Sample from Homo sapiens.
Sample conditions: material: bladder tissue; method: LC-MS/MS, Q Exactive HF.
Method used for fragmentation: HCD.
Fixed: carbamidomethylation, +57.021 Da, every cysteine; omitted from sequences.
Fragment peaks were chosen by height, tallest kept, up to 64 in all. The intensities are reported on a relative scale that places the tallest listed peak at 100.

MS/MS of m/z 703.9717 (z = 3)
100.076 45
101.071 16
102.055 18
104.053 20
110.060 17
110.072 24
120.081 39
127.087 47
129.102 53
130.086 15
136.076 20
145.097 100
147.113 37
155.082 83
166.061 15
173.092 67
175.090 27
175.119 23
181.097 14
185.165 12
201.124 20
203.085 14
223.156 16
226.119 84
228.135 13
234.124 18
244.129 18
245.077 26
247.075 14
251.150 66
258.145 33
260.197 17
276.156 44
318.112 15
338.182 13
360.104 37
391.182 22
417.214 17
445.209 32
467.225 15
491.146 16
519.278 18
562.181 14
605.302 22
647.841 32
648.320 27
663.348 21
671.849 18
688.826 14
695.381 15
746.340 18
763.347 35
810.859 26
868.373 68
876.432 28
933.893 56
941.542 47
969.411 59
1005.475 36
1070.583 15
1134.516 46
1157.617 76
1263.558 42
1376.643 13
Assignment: ATAMDEDLEEELDEKDEK
Chance of being right: 99%
Alternatives: none found
Elemental formula: C85H136N20O40S
Calculated mass: 2108.8943 Da
Error: -0.5 ppm
Source protein: E3 ubiquitin-protein ligase MYCBP2 (MYCBP2, O75592)
Peak annotations:
m/z 102.055: imm(E)
m/z 104.053: imm(M)
m/z 129.102: y_1-H2O+
m/z 130.086: y_1-NH3+
m/z 145.097: a_2+
m/z 147.113: y_1+
m/z 155.082: b_2-H2O+
m/z 173.092: b_2+
m/z 175.090: internal AM-CO
m/z 203.085: internal AM
m/z 226.119: b_3-H2O+
m/z 244.129: b_3+
m/z 245.077: internal DE
m/z 247.075: internal MD
m/z 258.145: y_2-H2O+
m/z 276.156: y_2+
m/z 318.112: internal AMD
m/z 360.104: internal DED
m/z 391.182: y_3+
m/z 491.146: internal MDED
m/z 519.278: y_4+
m/z 648.320: y_5+
m/z 688.826: y_11++
m/z 746.340: y_12++
m/z 763.347: y_6+
m/z 810.859: y_13++
m/z 868.373: y_14++
m/z 876.432: y_7+
m/z 933.893: y_15++
m/z 969.411: y_16++
m/z 1005.475: y_8+
m/z 1134.516: y_9+
m/z 1263.558: y_10+
m/z 1376.643: y_11+
Probably mixed in: LHSEPILQDLSR [z=2] - y_1+ 175.119, b_2+ 251.150, b_3+ 338.182, b_4+ 467.225, y_8+ 941.542, y_9+ 1070.583, y_10+ 1157.617